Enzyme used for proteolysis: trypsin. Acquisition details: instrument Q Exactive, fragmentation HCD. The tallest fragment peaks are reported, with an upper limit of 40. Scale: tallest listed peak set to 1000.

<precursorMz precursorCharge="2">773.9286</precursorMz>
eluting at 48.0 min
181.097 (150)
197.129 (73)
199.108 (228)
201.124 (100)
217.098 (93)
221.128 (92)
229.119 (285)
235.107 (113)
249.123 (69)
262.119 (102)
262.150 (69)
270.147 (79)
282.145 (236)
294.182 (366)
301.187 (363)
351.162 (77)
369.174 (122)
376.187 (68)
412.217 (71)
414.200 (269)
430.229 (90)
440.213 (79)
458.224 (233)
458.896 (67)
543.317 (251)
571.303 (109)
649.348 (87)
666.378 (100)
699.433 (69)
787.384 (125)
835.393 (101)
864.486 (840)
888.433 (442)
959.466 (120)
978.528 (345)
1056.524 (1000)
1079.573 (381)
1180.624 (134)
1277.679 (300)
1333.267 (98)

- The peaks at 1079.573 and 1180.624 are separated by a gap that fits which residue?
  Measured gap 101.051 versus residue mass 101.048: a match to threonine (T).

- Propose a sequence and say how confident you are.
  #1 GIVPTTNPTSTAIFK - 0.99

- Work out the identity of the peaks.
  294.182 → y2+
414.200 → internal PTTN
458.224 → internal PTSTA
666.378 → y6+
864.486 → y8+
978.528 → y9+
1079.573 → y10+
1180.624 → y11+
1277.679 → y12+

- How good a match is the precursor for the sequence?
  The expected m/z is 773.9274, making the error +1.5 ppm.

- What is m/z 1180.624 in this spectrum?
  m/z 1180.624 corresponds to y11+, i.e. the last 11 residues (TTNPTSTAIFK), charge 1+.

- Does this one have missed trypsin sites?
  There are none.